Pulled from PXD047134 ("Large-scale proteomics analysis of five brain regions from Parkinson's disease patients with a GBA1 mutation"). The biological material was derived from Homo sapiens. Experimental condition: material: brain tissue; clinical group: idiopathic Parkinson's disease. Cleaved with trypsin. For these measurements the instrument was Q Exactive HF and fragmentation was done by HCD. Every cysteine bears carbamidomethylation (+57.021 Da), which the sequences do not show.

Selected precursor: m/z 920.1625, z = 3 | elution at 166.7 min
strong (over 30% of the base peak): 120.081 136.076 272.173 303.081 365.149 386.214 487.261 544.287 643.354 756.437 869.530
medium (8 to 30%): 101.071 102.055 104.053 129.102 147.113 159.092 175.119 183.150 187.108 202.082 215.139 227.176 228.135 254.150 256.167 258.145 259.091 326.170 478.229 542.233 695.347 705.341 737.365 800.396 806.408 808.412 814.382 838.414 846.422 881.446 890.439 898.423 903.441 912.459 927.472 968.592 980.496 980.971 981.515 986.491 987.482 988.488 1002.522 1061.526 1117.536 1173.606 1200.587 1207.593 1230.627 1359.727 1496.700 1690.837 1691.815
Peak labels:
102.055: immonium E
136.076: immonium Y
175.119: y1
202.082: b2
215.139: internal-TI
227.176: internal-LL
228.135: internal-LN
258.145: internal-VGT
259.091: internal-EE
272.173: y2
365.149: b3
386.214: y3
478.229: b4
487.261: y4
544.287: y5
643.354: y6
756.437: y7
806.408: b7
869.530: y8
890.439: b8-17
968.592: y9
1002.522: b9-18
1230.627: b12-17
1691.815: b16
Rank 1: SNYLLNTTIAGVEEADVVLLVGTNPR (99%)
PTMs: none; Formula: C121H200N32O41; Theoretical neutral mass: 2757.4549 Da; Precursor error: +3.9 ppm; Intensity explained: 52%; Protein's organism: Homo sapiens; Observed mass: 2757.466 Da